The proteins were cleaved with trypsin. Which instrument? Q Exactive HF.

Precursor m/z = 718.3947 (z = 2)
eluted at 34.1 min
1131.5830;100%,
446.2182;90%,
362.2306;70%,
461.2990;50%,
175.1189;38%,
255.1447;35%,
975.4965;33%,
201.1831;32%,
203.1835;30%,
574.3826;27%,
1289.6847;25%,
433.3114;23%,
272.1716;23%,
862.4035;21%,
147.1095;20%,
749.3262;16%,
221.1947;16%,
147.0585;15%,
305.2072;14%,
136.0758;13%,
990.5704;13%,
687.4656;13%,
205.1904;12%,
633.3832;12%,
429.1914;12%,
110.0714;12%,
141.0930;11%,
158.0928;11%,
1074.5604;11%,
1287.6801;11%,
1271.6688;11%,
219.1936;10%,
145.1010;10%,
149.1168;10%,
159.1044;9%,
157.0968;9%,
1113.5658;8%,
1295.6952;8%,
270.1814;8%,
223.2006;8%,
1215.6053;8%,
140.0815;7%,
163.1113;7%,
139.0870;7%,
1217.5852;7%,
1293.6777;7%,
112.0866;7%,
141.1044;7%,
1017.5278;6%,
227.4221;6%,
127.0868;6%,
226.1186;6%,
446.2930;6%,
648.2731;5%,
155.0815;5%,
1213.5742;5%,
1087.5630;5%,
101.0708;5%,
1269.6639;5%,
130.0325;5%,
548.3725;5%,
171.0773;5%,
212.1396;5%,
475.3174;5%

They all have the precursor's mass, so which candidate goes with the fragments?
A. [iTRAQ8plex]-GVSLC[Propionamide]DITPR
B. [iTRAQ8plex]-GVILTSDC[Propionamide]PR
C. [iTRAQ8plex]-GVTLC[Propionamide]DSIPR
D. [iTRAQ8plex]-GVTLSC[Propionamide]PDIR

Candidate B: [iTRAQ8plex]-GVILTSDC[Propionamide]PR.

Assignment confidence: 0.90
Peak identities:
175.1189 → y1
272.1716 → y2
446.2182 → y3
648.2731 → y5
749.3262 → y6
862.4035 → y7
975.4965 → y8
1074.5604 → y9
362.2306 → b1
461.2990 → b2
574.3826 → b3
687.4656 → b4
990.5704 → b7
158.0928 → y1-NH3
255.1447 → y2-NH3
429.1914 → y3-NH3
433.3114 → a2
112.0866 → immonium R-NH3